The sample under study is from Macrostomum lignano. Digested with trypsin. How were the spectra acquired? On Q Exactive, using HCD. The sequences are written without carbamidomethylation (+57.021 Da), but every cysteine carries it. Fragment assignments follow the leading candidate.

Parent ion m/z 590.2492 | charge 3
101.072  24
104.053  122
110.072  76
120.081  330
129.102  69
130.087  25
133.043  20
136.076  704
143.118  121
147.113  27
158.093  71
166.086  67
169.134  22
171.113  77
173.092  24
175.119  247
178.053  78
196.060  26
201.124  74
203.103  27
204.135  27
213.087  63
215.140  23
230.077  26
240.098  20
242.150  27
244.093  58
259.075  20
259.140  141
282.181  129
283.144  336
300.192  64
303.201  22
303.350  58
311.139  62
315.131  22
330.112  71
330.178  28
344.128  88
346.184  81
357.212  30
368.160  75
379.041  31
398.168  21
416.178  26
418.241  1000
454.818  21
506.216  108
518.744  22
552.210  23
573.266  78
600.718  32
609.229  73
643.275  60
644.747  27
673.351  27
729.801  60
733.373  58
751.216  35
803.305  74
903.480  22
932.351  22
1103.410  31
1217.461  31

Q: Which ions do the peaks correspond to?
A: 175.119 y1 +R | 346.184 y3 +GN | 506.216 y4 +C | 643.275 y5 +H | 803.305 y6 +C | 932.351 y7 +E | 1103.410 y9 +GN | 552.210 y9++ | 1217.461 y10 +N | 609.229 y10++ | 644.747 y11++ +A | 729.801 y13++ +GL | 311.139 b2 +YF | 368.160 b3 +G | 158.093 y1-NH3 | 600.718 y10-NH3++ | 283.144 a2 | 143.118 int. GL-CO | 171.113 int. GL | 242.150 int. GLA | 244.093 int. NE | 110.072 Imm-H | 120.081 Imm-F | 133.043 Imm-C(cam) | 136.076 Imm-Y

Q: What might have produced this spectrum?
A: YFGLANGNECHCGNR
Confidence in the match: 99%

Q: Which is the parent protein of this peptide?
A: WSC domain-containing protein (BOX15_Mlig011934g4, A0A267GGD4), residues 115 to 129 (shared; other genes: 1).

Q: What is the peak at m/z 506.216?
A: The ion observed at m/z 506.216 is y4. It represents the last 4 residues (CGNR), charge 1+.

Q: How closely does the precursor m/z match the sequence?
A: Calculated m/z 590.2475 implies an error of +2.9 ppm.